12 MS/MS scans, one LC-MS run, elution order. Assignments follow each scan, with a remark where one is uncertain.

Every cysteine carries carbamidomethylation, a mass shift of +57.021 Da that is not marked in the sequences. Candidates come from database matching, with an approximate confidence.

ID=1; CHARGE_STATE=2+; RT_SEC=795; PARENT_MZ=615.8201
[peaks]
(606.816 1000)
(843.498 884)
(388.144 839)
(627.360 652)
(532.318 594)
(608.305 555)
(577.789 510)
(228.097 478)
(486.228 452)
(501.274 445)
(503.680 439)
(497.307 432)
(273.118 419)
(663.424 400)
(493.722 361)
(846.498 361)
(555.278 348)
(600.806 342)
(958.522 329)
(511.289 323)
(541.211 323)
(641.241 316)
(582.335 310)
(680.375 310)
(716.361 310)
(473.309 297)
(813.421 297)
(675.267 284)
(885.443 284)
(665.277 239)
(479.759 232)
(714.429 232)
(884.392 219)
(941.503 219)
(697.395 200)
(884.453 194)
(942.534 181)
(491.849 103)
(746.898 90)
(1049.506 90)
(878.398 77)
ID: SNADPSKIAEAK [fairly confident]
Fragment ions: 843.498 is y8, 958.522 is y9, 479.759 is y9²⁺, 273.118 is b3, 388.144 is b4, 813.421 is b8, 884.453 is b9, 941.503 is y9-NH3, 606.816 is parent-H2O²⁺, 497.307 is int. PSKIA

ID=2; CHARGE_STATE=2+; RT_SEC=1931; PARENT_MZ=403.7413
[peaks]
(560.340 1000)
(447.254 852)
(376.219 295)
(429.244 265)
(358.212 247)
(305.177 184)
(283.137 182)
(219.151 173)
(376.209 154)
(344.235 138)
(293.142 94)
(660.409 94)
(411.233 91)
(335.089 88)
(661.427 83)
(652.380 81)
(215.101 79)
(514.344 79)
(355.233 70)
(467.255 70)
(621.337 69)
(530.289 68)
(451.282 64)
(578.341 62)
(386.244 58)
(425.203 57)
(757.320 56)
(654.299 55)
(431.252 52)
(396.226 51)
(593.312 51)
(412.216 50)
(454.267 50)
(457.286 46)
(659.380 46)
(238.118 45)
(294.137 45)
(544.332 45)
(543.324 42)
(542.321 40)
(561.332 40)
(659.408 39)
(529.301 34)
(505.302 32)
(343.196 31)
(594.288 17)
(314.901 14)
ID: FVIAATGK [confident]
Fragment ions: 376.219 is y4, 447.254 is y5, 560.340 is y6, 659.408 is y7, 358.212 is y4-H2O, 429.244 is y5-H2O, 219.151 is a2, 355.233 is int. VIAA

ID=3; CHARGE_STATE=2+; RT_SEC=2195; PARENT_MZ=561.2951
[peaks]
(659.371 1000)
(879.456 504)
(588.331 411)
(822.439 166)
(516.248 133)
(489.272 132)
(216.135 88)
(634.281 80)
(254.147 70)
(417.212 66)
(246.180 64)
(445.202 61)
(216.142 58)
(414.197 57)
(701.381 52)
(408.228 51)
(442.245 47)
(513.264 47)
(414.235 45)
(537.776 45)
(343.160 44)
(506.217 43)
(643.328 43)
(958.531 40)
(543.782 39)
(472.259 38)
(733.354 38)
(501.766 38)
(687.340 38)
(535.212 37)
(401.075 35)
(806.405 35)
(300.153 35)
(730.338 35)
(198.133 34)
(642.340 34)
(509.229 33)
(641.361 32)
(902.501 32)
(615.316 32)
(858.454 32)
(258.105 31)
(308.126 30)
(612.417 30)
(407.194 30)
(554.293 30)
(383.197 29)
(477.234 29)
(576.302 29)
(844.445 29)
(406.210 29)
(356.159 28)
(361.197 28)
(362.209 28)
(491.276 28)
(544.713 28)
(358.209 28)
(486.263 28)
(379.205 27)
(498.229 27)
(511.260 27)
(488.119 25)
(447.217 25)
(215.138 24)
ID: ELGYAVQDVK [confident]
Fragment ions: 246.180 is y2, 489.272 is y4, 588.331 is y5, 659.371 is y6, 822.439 is y7, 879.456 is y8, 300.153 is b3, 641.361 is y6-H2O, 642.340 is y6-NH3, 445.202 is b4-H2O, 516.248 is b5-H2O, 615.316 is b6-H2O, 215.138 is a2, 343.160 is int. VQD, 414.197 is int. AVQD

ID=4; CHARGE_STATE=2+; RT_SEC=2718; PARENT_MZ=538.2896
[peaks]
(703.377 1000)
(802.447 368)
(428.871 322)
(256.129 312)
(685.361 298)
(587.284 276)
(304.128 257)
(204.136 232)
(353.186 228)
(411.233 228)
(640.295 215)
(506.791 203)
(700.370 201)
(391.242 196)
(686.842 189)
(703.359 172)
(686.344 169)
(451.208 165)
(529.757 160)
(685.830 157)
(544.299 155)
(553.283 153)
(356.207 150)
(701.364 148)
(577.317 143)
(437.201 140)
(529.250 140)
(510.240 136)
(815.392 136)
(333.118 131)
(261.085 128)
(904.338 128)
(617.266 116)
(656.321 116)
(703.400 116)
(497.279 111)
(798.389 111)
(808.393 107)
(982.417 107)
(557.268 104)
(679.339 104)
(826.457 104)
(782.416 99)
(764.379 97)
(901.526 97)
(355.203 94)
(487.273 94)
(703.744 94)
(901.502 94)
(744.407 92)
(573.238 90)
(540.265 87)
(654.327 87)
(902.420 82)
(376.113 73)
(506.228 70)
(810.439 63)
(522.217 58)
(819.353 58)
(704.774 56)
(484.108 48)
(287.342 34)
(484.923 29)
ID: SSVVPNTPFK [fairly confident]
Fragment ions: 703.377 is y6, 802.447 is y7, 901.502 is y8, 685.361 is b7, 782.416 is b8, 686.344 is y6-NH3, 256.129 is b3-H2O, 355.203 is b4-H2O, 764.379 is b8-H2O, 557.268 is int. PNTPF

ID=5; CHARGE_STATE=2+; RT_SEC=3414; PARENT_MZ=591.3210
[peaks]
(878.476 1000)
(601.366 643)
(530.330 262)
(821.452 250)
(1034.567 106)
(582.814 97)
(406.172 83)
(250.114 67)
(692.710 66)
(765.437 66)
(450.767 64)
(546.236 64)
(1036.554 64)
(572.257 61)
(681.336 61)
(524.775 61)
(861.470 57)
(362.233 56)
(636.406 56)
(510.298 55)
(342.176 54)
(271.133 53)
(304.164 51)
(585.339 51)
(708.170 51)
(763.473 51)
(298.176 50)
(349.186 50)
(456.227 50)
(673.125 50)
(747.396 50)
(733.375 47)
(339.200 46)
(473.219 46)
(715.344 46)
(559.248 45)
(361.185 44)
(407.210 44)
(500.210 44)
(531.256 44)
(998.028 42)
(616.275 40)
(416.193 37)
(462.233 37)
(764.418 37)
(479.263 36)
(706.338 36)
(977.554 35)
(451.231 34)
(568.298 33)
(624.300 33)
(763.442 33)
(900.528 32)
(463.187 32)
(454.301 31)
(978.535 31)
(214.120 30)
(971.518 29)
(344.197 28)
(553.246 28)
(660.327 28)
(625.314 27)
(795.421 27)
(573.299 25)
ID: FGVGGYAGINVK [confident]
Fragment ions: 530.330 is y5, 601.366 is y6, 764.418 is y7, 821.452 is y8, 878.476 is y9, 977.554 is y10, 1034.567 is y11, 304.164 is b3, 361.185 is b4, 747.396 is y7-NH3, 582.814 is parent-NH3²⁺, 214.120 is int. NV

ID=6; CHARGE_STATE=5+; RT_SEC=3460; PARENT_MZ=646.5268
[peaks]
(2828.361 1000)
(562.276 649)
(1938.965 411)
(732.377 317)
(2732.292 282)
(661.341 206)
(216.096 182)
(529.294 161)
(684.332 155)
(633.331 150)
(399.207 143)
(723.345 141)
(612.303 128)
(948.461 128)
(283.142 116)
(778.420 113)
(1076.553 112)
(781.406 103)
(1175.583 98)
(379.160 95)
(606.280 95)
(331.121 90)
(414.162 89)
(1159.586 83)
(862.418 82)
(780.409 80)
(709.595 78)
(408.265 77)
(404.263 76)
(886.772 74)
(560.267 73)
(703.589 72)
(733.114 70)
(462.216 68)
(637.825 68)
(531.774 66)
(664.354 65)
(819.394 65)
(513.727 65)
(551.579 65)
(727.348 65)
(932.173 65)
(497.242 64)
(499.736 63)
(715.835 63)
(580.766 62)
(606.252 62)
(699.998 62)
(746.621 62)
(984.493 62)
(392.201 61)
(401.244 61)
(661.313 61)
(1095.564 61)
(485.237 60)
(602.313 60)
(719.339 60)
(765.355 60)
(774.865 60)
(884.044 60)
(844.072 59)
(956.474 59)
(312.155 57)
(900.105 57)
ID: VISTPGQLTDHYNPSDKTVNLSEAVYSHR [fairly confident]
Fragment ions: 399.207 is y3, 562.276 is y4, 661.341 is y5, 732.377 is y6, 948.461 is y8, 1175.583 is y10, 637.825 is y11²⁺, 2828.361 is y25, 401.244 is b4, 723.345 is b20³⁺, 283.142 is int. PGQ, 414.162 is int. NPSD, 612.303 is int. PGQLTD

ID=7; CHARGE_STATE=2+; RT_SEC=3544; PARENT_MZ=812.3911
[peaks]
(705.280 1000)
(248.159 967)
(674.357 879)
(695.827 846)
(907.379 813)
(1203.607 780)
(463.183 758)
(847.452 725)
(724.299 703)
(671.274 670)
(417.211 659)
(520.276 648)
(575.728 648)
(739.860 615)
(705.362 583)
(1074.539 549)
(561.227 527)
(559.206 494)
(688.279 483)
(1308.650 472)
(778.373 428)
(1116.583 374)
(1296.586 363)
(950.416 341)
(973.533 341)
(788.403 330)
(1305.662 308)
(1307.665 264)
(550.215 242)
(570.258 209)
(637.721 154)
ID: DGFTSSGALNPAMVEK [fairly confident]
Fragment ions: 674.357 is y6, 788.403 is y7, 1116.583 is y11, 1203.607 is y12, 950.416 is b10, 705.280 is b8-H2O

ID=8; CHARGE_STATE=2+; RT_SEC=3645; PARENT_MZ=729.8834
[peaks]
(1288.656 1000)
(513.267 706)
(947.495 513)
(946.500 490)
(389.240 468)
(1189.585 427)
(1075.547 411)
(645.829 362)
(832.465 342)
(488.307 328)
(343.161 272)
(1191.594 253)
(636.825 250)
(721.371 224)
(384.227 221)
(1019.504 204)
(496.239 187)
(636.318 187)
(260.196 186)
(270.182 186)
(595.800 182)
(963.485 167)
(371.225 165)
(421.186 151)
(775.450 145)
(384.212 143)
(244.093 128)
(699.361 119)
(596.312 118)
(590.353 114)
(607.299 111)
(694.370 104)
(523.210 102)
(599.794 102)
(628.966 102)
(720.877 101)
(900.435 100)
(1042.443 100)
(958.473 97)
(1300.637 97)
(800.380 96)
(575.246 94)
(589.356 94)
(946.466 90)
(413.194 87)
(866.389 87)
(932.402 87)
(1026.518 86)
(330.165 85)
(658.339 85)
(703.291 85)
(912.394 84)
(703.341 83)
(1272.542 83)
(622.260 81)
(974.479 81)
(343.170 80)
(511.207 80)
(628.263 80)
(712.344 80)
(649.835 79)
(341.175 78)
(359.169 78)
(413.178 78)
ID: AVVNENGWTVEIK [confident]
Fragment ions: 260.196 is y2, 389.240 is y3, 488.307 is y4, 589.356 is y5, 832.465 is y7, 946.500 is y8, 1075.547 is y9, 1189.585 is y10, 1288.656 is y11, 694.370 is y12²⁺, 270.182 is b3, 384.227 is b4, 513.267 is b5, 371.225 is y3-H2O, 636.318 is y11-NH3²⁺, 496.239 is b5-NH3, 720.877 is parent-H2O²⁺, 721.371 is parent-NH3²⁺, 244.093 is int. NE, 330.165 is int. TVE, 343.161 is int. VNE, 636.825 is y11-NH3²⁺+i, 947.495 is y8+i

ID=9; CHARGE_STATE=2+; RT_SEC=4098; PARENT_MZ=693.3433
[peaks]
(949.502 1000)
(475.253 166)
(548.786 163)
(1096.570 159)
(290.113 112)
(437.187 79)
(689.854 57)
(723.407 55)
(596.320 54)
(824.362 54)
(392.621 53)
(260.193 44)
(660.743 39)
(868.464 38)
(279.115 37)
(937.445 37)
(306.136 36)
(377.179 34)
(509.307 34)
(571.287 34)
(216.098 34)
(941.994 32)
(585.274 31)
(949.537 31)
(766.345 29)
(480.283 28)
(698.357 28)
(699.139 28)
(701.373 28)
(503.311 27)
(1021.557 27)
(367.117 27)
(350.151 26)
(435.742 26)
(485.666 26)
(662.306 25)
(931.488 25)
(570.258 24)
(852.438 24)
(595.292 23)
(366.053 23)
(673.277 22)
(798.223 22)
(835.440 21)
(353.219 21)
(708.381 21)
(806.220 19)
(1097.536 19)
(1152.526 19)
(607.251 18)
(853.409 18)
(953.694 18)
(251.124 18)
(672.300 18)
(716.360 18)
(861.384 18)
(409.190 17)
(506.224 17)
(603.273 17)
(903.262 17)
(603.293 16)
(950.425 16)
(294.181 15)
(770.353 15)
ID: SAMFPETFQISK [fairly confident]
Fragment ions: 723.407 is y6, 852.438 is y7, 949.502 is y8, 475.253 is y8²⁺, 1096.570 is y9, 548.786 is y9²⁺, 290.113 is b3, 437.187 is b4, 1152.526 is b10, 931.488 is y8-H2O, 409.190 is a4, 279.115 is int. MF, 350.151 is int. AMF, 377.179 is int. TFQ, 506.224 is int. ETFQ, 603.273 is int. PETFQ, 716.360 is int. PETFQI

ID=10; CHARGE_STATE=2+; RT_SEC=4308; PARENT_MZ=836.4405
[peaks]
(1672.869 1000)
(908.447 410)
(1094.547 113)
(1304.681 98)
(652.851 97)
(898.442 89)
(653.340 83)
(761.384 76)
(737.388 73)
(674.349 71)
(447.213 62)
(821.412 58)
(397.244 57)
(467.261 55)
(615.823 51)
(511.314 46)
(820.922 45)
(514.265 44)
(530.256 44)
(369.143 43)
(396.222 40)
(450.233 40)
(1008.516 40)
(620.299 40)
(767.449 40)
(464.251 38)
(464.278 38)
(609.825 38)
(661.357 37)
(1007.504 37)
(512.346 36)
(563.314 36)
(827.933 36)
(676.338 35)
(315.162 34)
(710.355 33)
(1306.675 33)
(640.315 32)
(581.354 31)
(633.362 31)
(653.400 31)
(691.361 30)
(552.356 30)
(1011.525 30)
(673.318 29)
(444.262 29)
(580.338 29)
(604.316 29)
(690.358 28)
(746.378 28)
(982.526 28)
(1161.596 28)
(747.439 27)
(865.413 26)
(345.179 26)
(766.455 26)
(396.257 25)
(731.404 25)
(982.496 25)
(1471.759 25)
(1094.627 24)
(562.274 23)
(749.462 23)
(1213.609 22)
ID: SILEAFIHAGAANETK [fairly confident]
Fragment ions: 761.384 is y8, 898.442 is y9, 1011.525 is y10, 1471.759 is y14, 661.357 is b6, 673.318 is y7-NH3, 633.362 is a6, 827.933 is parent-NH3²⁺

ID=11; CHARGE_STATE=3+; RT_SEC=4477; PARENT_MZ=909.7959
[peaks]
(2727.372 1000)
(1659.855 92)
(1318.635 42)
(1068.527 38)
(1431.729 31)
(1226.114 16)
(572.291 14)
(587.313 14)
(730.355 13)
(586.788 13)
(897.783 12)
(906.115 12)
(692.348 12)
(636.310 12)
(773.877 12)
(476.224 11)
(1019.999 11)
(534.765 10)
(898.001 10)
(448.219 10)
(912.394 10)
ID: YIGLKDENTHFLDLPFYETGQVK [tentative]
Fragment ions: 1068.527 is y9, 534.765 is y9²⁺, 1226.114 is y21²⁺, 1318.635 is b11, 1431.729 is b12, 773.877 is b13²⁺, 1659.855 is b14, 2727.372 is parent

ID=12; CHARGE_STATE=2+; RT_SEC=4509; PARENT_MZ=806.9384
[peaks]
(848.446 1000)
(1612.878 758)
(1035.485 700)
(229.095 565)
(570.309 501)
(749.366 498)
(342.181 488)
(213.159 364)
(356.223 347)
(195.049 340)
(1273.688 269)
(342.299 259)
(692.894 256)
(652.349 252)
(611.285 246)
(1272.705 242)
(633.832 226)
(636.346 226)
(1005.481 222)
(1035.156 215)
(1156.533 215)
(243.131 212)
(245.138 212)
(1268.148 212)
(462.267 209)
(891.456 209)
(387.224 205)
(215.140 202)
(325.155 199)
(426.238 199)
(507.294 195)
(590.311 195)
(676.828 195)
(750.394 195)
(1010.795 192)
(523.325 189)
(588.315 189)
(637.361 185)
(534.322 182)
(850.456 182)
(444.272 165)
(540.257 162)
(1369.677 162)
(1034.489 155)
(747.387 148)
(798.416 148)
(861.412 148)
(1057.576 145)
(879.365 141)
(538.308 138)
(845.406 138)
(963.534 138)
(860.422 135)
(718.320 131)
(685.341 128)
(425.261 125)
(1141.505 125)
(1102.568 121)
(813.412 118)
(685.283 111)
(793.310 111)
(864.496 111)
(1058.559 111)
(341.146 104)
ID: NNLPVNIVGCPIFR [fairly confident]
Fragment ions: 749.366 is y6, 848.446 is y7, 636.346 is y11²⁺, 692.894 is y12²⁺, 229.095 is b2, 342.181 is b3, 538.308 is b5, 652.349 is b6, 864.496 is b8, 1058.559 is y9-NH3, 325.155 is b3-NH3, 1273.688 is b12-H2O, 798.416 is parent-NH3²⁺, 523.325 is int. PVNIV

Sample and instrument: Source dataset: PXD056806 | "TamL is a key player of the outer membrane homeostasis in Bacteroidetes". Species of origin: Flavobacterium johnsoniae. Recorded for this sample: medium: CYE medium. The digesting enzyme was trypsin. Instrument | timsTOF Pro.